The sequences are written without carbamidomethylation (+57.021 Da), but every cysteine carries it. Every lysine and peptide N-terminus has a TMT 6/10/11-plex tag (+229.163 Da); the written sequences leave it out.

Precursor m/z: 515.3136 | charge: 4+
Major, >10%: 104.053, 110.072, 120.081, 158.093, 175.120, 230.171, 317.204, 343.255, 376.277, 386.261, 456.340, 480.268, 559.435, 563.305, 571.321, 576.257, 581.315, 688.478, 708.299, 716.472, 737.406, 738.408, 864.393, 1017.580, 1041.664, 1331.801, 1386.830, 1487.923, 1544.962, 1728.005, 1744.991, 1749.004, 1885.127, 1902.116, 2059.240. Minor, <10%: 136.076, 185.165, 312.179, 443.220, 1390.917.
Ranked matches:
* KEWDLKPIADR: probable, 90%
Elemental formula: C86[13C]12H159N20[15N]3O24
Error: +0.5 ppm
Share of listed intensity explained: 33%
From protein: Delta-1-pyrroline-5-carboxylate dehydrogenase, mitochondrial (ALDH4A1, P30038)
Protein's organism: Homo sapiens
Neutral mass: 2057.225 Da
Residues whose order the peaks leave open: K1-E2, W3-D4, L5-K6, P7-D10
Annotation: y1-NH3 158.09 | y1 175.12 | cleaved tag 230.17 | a1 559.44 | y5 571.32 | a2 688.48 | b2 716.47 | b4 1017.58 | y7 1041.66 | b6 1487.92

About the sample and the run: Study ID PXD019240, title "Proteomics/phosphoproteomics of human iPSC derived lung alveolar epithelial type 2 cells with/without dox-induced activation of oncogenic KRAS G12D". The biological source of the sample is Homo sapiens. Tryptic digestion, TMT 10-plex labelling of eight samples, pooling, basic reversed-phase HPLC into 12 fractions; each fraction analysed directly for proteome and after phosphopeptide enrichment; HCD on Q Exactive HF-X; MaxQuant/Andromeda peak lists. Enzyme: trypsin. Mass spectrometer used: Q Exactive HF-X. Multiply charged fragments may be listed at their singly charged m/z, since the data were charge-deconvoluted.